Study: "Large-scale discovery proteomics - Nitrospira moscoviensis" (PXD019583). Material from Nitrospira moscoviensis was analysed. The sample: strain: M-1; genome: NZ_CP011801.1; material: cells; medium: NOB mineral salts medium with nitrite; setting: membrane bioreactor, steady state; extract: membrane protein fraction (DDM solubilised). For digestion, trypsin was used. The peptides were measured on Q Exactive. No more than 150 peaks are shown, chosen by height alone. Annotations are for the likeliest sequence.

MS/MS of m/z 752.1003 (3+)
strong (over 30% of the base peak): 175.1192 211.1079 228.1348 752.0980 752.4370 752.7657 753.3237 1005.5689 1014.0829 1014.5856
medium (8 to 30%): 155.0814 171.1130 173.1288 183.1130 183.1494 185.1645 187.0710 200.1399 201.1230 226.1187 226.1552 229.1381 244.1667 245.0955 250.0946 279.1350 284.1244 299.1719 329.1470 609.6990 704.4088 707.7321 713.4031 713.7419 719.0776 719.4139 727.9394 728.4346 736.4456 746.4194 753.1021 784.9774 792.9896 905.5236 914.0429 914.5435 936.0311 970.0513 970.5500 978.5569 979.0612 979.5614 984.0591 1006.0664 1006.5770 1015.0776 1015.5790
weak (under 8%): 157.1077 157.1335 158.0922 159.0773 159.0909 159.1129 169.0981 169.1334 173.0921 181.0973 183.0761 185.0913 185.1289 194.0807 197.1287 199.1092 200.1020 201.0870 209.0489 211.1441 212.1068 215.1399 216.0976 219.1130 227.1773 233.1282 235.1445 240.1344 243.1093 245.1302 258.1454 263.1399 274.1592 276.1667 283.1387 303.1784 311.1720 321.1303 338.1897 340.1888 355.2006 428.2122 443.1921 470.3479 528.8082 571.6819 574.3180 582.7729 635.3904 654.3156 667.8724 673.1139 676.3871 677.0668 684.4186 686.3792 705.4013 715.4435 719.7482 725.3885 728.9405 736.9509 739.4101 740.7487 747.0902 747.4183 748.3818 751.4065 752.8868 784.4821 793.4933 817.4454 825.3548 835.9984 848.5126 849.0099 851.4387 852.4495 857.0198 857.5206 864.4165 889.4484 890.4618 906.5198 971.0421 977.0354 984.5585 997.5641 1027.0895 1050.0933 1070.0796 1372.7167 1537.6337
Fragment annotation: y1+ at 175.1192, y2+ at 276.1667, y6+ at 704.4088, y13++ at 736.4456, y14++ at 792.9896, y15++ at 857.0198, y16++ at 914.0429, y17++ at 978.5569, y18++ at 1014.0829, y18+++ at 676.3871, y19+++ at 719.0776, b2+ at 228.1348, b3+ at 299.1719, b4+ at 428.2122, y1-H2O+ at 157.1077, y1-NH3+ at 158.0922, y9-NH3++ at 528.8082, y12-NH3++ at 684.4186, y13-NH3++ at 727.9394, y14-NH3++ at 784.4821, y15-NH3++ at 848.5126, y16-NH3++ at 905.5236, y17-NH3++ at 970.0513, y18-NH3++ at 1005.5689, b2-NH3+ at 211.1079, a2+ at 200.1399, precursor-NH3+++ at 746.4194, precursor+++ at 752.0980, AI-CO internal at 157.1335, AE-CO internal at 173.0921, LS-CO internal at 173.1288, AE-H2O internal at 183.0761, LS-H2O internal at 183.1130, AI internal at 185.1289, IT-H2O internal at 197.1287, QA internal at 200.1020, AE internal at 201.0870, LS internal at 201.1230, IT internal at 215.1399, FA internal at 219.1130, NQ internal at 243.1093, PF internal at 245.1302, QAE internal at 329.1470, QAEN internal at 443.1921, b2+ isotope at 229.1381, y19+++ isotope at 719.4139, y19+++ 2nd isotope at 719.7482, y13-NH3++ isotope at 728.4346, y13-NH3++ 2nd isotope at 728.9405, y13++ isotope at 736.9509, precursor+++ isotope at 752.4370, precursor+++ 2nd isotope at 752.7657, precursor+++ 3rd isotope at 753.1021, y14-NH3++ isotope at 784.9774, y14++ isotope at 793.4933, y15-NH3++ isotope at 849.0099, y15++ isotope at 857.5206, y16++ isotope at 914.5435, y17-NH3++ isotope at 970.5500, y17++ isotope at 979.0612, y17++ 2nd isotope at 979.5614, y18-NH3++ isotope at 1006.0664, y18-NH3++ 2nd isotope at 1006.5770, y18++ isotope at 1014.5856
Peptide call: VQAENQLSVLVGRRPFAITR
Estimated probability: 0.90
Molecular formula: C99H168N32O28
Mass error: +3.8 ppm
Cleavages seen: 10 of 19
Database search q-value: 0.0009
Organism: Nitrospira moscoviensis
Residues the ladder does not order: S8-R14, P15-I18